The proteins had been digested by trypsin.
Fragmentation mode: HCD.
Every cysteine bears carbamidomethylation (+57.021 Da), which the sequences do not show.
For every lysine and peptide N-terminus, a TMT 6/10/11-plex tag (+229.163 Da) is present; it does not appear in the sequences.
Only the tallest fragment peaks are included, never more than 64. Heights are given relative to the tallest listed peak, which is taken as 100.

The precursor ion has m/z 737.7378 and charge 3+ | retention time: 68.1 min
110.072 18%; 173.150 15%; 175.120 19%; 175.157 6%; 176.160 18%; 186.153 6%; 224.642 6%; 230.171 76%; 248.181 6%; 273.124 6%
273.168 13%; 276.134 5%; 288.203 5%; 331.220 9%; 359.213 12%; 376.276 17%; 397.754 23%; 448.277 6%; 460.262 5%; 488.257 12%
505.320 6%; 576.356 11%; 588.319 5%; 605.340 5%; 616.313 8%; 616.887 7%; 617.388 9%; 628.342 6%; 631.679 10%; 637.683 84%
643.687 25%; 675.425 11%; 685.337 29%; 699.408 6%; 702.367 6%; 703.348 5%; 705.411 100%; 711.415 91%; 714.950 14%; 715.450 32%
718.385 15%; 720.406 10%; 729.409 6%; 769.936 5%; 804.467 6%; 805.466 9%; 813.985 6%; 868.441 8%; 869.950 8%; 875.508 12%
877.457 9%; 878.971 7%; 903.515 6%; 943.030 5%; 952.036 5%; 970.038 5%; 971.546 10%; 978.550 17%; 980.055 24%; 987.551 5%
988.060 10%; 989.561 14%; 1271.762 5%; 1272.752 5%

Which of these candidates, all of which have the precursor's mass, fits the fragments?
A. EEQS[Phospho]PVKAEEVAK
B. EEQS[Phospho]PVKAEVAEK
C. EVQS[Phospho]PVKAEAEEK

B, which is EEQS[Phospho]PVKAEVAEK.

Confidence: almost certain
Peak assignments: cleaved tag at 230.171, b_4-H3PO4 at 685.337, y_1 at 376.276, y_9++ at 714.950, b_1 at 359.213, y_6 at 875.508, b_2 at 488.257, y_3 at 576.356, y_4 at 675.425, a_1 at 331.220, y_7++ isotope at 617.388, b_3 at 616.313, y_7++ at 616.887, y_5 at 804.467, y_2 at 505.320, a_3 at 588.319, a_2 at 460.262